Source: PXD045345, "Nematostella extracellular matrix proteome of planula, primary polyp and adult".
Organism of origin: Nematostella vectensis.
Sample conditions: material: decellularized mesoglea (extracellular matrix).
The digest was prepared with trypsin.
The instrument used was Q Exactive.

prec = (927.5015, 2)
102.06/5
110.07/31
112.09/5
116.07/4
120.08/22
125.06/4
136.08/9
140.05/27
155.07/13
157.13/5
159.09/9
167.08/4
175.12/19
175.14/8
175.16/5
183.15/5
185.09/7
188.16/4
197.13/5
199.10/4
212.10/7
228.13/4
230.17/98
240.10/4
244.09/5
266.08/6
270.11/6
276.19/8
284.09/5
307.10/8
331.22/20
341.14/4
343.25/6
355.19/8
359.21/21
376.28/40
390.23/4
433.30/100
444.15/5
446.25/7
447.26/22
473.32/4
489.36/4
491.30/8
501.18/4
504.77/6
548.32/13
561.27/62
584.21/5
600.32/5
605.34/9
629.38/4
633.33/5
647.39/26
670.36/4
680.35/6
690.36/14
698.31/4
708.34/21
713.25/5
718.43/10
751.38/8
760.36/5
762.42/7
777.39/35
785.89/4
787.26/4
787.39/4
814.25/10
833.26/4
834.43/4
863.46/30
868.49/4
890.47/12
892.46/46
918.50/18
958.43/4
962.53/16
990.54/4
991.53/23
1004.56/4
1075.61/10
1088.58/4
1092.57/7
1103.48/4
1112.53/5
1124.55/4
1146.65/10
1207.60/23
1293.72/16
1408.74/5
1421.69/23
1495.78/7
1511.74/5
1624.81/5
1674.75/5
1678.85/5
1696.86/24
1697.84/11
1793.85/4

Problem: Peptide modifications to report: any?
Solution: Yes, report a TMT 6/10/11-plex tag on the N-terminus and a TMT 6/10/11-plex tag on K13.

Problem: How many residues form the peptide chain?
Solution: 13 residues in total.

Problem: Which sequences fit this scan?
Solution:
#1 [+229.1629]-ESDFALVTDVDGK[+229.1629], 0.99

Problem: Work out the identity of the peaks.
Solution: 102.06: immonium E, 120.08: immonium F, 230.17: intact tag, 331.22: a1, 359.21: b1, 376.28: y1, 433.30: y2, 446.25: b2, 548.32: y3, 561.27: b3, 629.38: y4-H2O, 647.39: y4, 680.35: a4, 708.34: b4, 762.42: y5, 863.46: y6, 892.46: b6, 918.50: parent-H2O^2, 962.53: y7, 991.53: b7, 1075.61: y8, 1092.57: b8, 1146.65: y9, 1207.60: b9, 1293.72: y10, 1408.74: y11, 1421.69: b11, 1495.78: y12

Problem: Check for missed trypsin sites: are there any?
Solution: Zero missed sites.

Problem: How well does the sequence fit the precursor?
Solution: Calculation gives m/z 927.4985, hence an error of +3.3 ppm.

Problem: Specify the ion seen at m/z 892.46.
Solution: The peak at m/z 892.46 belongs to b6, i.e. the first 6 residues (ESDFAL), charge 1+.

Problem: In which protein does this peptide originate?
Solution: Dynein heavy chain, cytoplasmic (NEMVEDRAFT_v1g241316, A7RXA1), residues 4279 to 4291; number of other genes with the same peptide: 1.